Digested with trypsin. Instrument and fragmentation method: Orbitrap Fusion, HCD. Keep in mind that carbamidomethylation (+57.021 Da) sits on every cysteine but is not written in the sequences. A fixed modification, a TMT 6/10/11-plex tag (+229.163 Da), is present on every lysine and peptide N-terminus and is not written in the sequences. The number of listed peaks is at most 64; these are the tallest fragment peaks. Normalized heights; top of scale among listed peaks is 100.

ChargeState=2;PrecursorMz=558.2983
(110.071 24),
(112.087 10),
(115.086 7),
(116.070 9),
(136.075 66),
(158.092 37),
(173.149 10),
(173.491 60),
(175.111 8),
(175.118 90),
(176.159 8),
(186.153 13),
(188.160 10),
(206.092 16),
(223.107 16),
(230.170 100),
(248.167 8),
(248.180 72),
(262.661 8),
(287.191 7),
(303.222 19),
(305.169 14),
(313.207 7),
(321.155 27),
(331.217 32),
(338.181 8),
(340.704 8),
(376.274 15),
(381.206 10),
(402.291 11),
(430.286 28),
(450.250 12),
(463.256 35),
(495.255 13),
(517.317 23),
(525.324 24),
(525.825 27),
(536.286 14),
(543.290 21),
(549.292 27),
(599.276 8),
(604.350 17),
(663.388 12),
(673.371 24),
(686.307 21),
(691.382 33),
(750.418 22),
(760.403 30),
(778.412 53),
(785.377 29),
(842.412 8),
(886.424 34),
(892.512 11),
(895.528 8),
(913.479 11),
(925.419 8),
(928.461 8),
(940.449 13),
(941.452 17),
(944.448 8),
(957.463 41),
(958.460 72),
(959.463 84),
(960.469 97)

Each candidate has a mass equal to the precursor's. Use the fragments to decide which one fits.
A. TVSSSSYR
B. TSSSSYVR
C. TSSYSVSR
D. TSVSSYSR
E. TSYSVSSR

Option A: TVSSSSYR. Matched b and y ions stand at 11 for A, 4 for B, 3 for C, 7 for D and 3 for E.

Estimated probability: 0.99
Peaks accounted for: 112.087 imm(R-NH3); 136.075 imm(Y); 158.092 y1-NH3+; 175.118 y1+; 230.170 intact tag; 303.222 a1+; 321.155 y2-NH3+; 331.217 b1+; 338.181 y2+; 402.291 a2+; 430.286 b2+; 517.317 b3+; 549.292 prec-H2O++; 599.276 y5+; 604.350 b4+; 663.388 a5+; 673.371 b5-H2O+; 686.307 y6+; 691.382 b5+; 750.418 a6+; 760.403 b6-H2O+; 778.412 b6+; 785.377 y7+